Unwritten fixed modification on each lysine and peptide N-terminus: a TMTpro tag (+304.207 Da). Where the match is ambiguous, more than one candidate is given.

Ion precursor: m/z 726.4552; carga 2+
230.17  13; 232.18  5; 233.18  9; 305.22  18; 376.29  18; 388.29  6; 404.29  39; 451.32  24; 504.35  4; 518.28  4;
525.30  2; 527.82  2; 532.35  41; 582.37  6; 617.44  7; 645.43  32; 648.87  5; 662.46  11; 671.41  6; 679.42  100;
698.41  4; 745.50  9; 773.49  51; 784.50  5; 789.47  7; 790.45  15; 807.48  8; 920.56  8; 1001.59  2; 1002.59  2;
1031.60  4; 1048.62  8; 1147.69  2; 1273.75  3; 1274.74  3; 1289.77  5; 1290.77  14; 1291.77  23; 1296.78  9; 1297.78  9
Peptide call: VQLQPMK
Estimated probability: 99%
Elemental formula: C53[13C]14H116N12[15N]4O16S
Precursor error: +9.0 ppm
Explained intensity: 74%
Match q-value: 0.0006
Taxon: Mus musculus
Neutral mass: 1450.896 Da
Stretches of unproven order: none
Explained peaks: 451.32 y1, 582.37 y2, 679.42 y3, 807.48 y4, 920.56 y5, 1048.62 y6, 404.29 b1, 532.35 b2, 645.43 b3, 773.49 b4, 1001.59 b6, 789.47 y4-H2O, 790.45 y4-NH3, 1031.60 y6-NH3, 376.29 a1, 504.35 a2, 617.44 a3, 745.50 a4, 305.22 whole tag, 1002.59 b6 iso1

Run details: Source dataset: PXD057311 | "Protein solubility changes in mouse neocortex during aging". The biological source of the sample is Mus musculus. Recorded for this sample: run type: fraction series; material: neocortex; fraction: basic pH fraction 20. Digestion protease: trypsin. Recorded with HCD fragmentation (instrument: Orbitrap Exploris 480).